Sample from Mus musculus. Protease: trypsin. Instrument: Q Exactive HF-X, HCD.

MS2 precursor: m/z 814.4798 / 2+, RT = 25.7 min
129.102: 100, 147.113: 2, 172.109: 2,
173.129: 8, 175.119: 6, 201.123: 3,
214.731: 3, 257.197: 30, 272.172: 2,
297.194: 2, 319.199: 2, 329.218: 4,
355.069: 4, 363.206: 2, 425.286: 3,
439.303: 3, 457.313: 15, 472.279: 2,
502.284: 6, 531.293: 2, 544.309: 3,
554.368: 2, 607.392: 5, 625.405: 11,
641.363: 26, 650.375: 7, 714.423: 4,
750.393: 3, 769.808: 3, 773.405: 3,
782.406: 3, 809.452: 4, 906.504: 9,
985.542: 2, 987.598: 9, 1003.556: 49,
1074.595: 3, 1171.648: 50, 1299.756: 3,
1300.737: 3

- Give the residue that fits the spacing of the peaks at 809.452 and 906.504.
  The gap comes to 97.052. The residue that fits is proline (P), residue mass 97.053.

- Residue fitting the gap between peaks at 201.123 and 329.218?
  Gap 128.095: lysine (K), residue mass 128.095.

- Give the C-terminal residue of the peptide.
  Residue: lysine (K).

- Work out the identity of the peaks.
    129.102 y1-H2O
  1171.648 y12
  1003.556 y10
  257.197 internal KK
  641.363 y6
  457.313 b4
  625.405 b6
  906.504 y9
  987.598 b10
  173.129 a2
  650.375 y13^2
  502.284 y10^2
  607.392 b6-H2O
  714.423 y14^2
  329.218 b3
  809.452 y8
  439.303 b4-H2O
  1074.595 y11
  425.286 internal KKPA
  201.123 b2
  544.309 y5
  297.194 internal KPA
  985.542 y10-H2O
  319.199 y3
  147.113 y1
  554.368 b5
  363.206 internal PAPP
  531.293 internal PAPPPA

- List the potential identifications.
  1. SIKKPAPPPAPPQATK, probability 99%

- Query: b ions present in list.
  b2, b3, b4, b5, b6 and b10.

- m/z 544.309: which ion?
  The signal at m/z 544.309 is annotated y5: the last 5 residues (PQATK), charge 1+.

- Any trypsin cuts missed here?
  1, namely after K3.